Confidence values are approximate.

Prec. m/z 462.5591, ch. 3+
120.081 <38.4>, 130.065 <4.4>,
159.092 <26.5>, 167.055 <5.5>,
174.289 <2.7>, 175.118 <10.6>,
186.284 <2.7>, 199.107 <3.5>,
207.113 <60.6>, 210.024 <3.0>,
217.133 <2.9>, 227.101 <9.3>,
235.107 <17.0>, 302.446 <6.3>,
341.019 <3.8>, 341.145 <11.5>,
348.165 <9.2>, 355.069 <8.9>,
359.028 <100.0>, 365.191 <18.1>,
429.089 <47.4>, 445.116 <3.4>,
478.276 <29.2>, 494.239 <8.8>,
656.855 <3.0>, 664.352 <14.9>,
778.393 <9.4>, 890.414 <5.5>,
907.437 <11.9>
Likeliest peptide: SFFPENWLW(kyn)R - probable
Chemical formula: C68H88N16O16
Calculated mass: 1384.6564 Da
Precursor mass error: -0.7 ppm
Bonds covered: 7 of 9
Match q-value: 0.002
Order not fixed by the main ion series: S1-F2, F3-P4
Marked peaks:
ion	m/z
immonium F	120.081
immonium W	159.092
y1	175.118
int(PE-28)	199.107
a2	207.113
int(PE)	227.101
b2	235.107
int(PEN)	341.145
y2-17	348.165
y2	365.191
y3	478.276
y7-17^2	494.239
y4	664.352
y5	778.393
y6-17	890.414
y6	907.437

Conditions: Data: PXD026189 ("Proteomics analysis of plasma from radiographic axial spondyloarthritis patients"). The analysed material came from Homo sapiens. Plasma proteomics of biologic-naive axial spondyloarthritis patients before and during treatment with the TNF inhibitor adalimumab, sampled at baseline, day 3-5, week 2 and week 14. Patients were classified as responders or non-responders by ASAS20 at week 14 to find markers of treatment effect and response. Conditions of this sample: material: depleted plasma; time: baseline; treatment: none (pre-treatment); clinical group: axial spondyloarthritis, non-responder. Enzymatic digestion was performed using trypsin. Instrument | Q Exactive HF.